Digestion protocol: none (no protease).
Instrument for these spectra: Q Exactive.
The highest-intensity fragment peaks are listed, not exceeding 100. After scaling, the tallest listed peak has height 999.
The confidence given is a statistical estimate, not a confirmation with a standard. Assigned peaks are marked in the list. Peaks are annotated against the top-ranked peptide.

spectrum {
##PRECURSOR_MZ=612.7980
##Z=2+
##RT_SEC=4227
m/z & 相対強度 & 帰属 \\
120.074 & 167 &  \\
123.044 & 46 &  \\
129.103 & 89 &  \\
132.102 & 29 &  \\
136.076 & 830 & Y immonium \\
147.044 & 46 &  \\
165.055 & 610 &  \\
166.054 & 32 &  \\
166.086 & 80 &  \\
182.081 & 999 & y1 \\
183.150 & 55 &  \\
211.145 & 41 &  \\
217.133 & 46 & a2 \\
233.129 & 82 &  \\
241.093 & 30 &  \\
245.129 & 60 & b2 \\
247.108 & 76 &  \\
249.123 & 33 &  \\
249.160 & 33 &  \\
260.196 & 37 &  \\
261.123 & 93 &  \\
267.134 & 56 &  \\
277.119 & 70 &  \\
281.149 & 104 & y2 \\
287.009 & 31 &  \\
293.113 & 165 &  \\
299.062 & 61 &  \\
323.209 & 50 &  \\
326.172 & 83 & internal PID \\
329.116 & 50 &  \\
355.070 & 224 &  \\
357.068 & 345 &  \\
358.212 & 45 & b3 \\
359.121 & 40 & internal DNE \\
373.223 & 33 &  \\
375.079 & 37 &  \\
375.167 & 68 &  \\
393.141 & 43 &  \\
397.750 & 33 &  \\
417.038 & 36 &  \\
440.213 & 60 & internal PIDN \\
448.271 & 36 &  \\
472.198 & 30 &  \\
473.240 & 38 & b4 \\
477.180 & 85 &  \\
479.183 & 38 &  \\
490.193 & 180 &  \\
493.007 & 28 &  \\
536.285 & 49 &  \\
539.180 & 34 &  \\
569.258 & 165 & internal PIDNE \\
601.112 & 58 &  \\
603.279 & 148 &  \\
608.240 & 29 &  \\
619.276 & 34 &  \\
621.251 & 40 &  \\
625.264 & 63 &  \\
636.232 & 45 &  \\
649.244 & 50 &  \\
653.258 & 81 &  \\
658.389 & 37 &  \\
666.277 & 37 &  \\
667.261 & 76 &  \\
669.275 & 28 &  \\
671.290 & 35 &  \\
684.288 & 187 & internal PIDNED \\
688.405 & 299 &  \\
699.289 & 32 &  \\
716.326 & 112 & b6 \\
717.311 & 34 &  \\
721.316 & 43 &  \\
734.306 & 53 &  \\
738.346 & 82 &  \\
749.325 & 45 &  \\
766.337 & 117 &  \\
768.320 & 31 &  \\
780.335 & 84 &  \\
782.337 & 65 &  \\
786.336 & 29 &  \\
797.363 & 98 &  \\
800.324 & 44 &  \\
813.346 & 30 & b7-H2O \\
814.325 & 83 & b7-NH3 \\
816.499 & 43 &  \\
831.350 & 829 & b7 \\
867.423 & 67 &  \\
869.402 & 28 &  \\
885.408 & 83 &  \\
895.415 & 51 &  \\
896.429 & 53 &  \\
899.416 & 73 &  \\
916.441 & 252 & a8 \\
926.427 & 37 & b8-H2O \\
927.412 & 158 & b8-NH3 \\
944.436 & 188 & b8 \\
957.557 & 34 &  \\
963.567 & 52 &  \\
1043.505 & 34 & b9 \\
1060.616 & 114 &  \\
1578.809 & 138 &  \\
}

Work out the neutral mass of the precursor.
Evaluating 2 × (m/z − 1.00728) gives 1223.581 Da.

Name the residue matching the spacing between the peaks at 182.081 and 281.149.
The interval measures 99.068 and matches valine (V), residue mass 99.068.

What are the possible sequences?
1. FPIDNEDLVY	confident